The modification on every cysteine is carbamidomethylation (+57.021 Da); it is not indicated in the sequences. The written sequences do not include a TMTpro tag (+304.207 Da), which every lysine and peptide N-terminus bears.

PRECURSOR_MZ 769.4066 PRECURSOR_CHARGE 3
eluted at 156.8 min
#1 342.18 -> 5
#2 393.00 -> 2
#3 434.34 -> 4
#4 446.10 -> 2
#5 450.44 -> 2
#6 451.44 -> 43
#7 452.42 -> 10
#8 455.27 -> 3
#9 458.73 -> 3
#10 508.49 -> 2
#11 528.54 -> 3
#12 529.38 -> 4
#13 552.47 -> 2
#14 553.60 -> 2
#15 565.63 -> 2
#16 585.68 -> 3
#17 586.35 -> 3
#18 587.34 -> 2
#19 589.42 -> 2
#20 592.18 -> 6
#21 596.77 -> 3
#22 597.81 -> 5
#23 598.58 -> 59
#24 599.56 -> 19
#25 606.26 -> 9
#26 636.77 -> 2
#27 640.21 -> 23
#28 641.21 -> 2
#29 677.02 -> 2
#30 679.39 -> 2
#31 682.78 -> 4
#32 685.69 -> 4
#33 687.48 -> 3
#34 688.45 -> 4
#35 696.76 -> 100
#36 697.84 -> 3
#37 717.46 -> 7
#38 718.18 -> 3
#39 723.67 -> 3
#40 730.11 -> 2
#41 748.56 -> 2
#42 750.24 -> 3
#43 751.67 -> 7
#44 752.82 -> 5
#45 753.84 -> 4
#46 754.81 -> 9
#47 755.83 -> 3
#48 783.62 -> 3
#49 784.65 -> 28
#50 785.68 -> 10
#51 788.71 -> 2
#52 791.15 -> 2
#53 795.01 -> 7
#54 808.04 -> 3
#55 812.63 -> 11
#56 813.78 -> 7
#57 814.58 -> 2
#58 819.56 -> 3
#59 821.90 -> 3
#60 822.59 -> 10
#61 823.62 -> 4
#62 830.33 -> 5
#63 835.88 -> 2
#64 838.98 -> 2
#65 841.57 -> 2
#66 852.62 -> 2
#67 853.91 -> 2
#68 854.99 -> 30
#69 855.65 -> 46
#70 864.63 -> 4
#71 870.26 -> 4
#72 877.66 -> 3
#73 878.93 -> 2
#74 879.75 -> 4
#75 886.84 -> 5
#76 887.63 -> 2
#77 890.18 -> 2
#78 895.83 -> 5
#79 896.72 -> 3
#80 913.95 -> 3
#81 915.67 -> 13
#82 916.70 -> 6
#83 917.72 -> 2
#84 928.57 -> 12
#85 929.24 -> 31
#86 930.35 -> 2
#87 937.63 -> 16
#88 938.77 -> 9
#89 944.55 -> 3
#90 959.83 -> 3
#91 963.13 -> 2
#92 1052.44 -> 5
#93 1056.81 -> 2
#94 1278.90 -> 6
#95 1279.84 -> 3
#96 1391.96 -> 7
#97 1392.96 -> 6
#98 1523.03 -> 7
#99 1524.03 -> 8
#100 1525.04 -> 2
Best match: EFGIADPDEIMWFK, probability 99%
PTMs: only the fixed ones; Molecular formula: C96[13C]14H162N18[15N]4O29S; Theoretical neutral mass: 2305.1950 Da; Error: +1.3 ppm; Intensity explained: 54%; Bond coverage: 9 of 13; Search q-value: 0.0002; Protein match: Peroxisomal acyl-coenzyme A oxidase 1 (ACOX1, Q15067); Location: 76-89; Organism: Homo sapiens; Neutral mass: 2305.198 Da; Residues whose order the peaks leave open: F2-I4, P7-E9
Peak identities:
434.34 b1
451.44 y1
452.42 y1 iso1
598.58 y2
599.56 y2 iso1
640.21 b9 2+
685.69 y8 2+
696.76 b10 2+
751.67 b4
784.65 y3
785.68 y3 iso1
822.59 b5
823.62 b5 iso1
915.67 y4
916.70 y4 iso1
928.57 b13 2+
937.63 b6
938.77 b6 iso1
1278.90 b9
1279.84 b9 iso1
1391.96 b10
1392.96 b10 iso1
1523.03 b11
1524.03 b11 iso1

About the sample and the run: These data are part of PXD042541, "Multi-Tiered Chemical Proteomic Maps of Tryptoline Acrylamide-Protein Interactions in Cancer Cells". Sample source (organism): Homo sapiens. Experimental condition: strain: Ramos; material: cells. The proteins underwent trypsin digestion. Fragmentation was done with CID. MS2 resolution: low (0.5 m/z tolerance).